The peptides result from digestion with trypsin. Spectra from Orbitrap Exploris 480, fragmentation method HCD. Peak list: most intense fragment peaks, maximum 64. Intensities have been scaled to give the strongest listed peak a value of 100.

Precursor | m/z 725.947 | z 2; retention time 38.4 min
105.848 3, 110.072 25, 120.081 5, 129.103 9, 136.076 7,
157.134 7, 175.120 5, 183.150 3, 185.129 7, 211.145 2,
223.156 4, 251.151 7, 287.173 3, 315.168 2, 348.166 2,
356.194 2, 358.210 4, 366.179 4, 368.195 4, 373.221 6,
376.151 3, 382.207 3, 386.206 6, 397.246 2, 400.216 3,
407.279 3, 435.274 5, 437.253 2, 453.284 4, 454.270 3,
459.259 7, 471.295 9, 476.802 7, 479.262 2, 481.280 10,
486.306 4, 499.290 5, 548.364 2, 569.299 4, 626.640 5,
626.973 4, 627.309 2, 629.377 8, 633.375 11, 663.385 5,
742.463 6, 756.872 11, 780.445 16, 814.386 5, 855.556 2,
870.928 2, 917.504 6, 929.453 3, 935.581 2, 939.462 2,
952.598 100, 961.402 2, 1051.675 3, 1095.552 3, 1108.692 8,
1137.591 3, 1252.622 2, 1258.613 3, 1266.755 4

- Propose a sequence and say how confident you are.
  LAGTGVPLLGINLGR
Reliability: 0.99

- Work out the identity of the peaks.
  952.598: y9
481.280: b6-H2O
471.295: a6
629.377: y6
1108.692: y11
185.129: b2
476.802: y9++
157.134: a2
742.463: y7
175.120: y1
499.290: b6
1266.755: y13
382.207: b5-H2O
1051.675: y10
183.150: PL-CO internal
400.216: b5
855.556: y8
315.168: GTGV internal
211.145: PL internal
935.581: y9-NH3

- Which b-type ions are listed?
  b2, b5 and b6.

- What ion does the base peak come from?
  m/z: 952.598 | Ion: y9 | Description: the last 9 residues (PLLGINLGR), charge 1+

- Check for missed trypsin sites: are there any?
  Missed sites: 0.

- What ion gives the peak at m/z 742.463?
  You are looking at y7 at m/z 742.463, which corresponds to the last 7 residues (LGINLGR), charge 1+.